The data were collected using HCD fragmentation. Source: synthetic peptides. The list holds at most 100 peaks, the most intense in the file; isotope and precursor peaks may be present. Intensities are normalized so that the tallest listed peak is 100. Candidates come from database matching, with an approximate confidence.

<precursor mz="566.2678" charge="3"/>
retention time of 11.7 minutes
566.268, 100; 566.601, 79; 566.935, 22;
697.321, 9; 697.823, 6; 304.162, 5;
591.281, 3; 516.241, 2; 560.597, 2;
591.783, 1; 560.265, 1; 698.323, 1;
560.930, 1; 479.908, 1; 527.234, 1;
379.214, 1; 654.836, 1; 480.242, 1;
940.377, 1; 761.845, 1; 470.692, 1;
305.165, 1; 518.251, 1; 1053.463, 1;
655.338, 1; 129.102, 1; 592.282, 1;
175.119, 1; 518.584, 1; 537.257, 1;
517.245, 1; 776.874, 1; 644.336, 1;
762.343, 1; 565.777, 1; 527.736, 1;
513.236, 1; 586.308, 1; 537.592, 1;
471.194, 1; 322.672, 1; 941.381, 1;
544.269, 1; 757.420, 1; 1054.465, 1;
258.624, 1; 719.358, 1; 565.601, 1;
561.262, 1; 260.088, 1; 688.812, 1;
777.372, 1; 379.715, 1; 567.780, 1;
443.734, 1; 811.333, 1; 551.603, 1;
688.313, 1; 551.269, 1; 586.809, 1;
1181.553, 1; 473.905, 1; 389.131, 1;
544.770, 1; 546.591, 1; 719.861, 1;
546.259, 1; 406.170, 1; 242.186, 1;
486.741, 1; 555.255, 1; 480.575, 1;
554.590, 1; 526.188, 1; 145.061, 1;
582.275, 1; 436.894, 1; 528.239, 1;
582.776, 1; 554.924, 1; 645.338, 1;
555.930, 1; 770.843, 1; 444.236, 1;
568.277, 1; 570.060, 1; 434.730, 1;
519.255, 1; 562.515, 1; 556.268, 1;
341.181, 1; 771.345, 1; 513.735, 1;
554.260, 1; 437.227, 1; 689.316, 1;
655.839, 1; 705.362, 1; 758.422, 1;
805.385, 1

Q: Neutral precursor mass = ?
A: Mass (neutral) 1695.782 Da, computed as (m/z − 1.00728) × 3.

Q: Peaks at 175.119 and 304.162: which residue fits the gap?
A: They sit 129.043 apart, and that matches glutamate (E) (residue mass 129.043).

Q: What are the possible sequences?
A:
- SGDEHREELKPDER | 99%

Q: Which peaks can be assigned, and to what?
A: b2 (145.061), y1 (175.119), internal LK (242.186), y4 2+ (258.624), b3 (260.088), y2 (304.162), y2 isotope (305.165), y5 2+ (322.672), internal KPD (341.181), y6 2+ (379.214), y6 2+ isotope (379.715), b4 (389.131), b7 2+ (406.170), y7-H2O 2+ (434.730), y7 2+ (443.734), y7 2+ isotope (444.236), b8 2+ (470.692), b8 2+ isotope (471.194), y11 3+ (479.908), y11 3+ isotope (480.242), y11 3+ 2nd isotope (480.575), y4 (516.241), y4 isotope (517.245), y12 3+ (518.251), y12 3+ isotope (518.584), b5 (526.188), b9 2+ (527.234), b9 2+ isotope (527.736), b9 2+ 2nd isotope (528.239), y13 3+ (537.257), y13 3+ isotope (537.592), prec-H2O 3+ (560.265), prec-NH3 3+ (560.597), prec-NH3 3+ isotope (560.930), prec-NH3 3+ 2nd isotope (561.262), prec 3+ (566.268), prec 3+ isotope (566.601), prec 3+ 2nd isotope (566.935), b10-H2O 2+ (582.275), b10-H2O 2+ isotope (582.776), y9 2+ (586.308), y9 2+ isotope (586.809), b10 2+ (591.281), b10 2+ isotope (591.783), b10 2+ 2nd isotope (592.282), y5 (644.336), y5 isotope (645.338), y10 2+ (654.836), y10 2+ isotope (655.338), y10 2+ 2nd isotope (655.839), b12-H2O 2+ (688.313), b12-NH3 2+ (688.812), b12-NH3 2+ isotope (689.316), b12 2+ (697.321), b12 2+ isotope (697.823), b12 2+ 2nd isotope (698.323), y11 2+ (719.358), y11 2+ isotope (719.861), y6 (757.420), y6 isotope (758.422), b13 2+ (761.845), b13 2+ isotope (762.343), y12 2+ (776.874), y12 2+ isotope (777.372), y13 2+ (805.385), b7 (811.333), b8 (940.377), b8 isotope (941.381), b9 (1053.463), b9 isotope (1054.465), b10 (1181.553)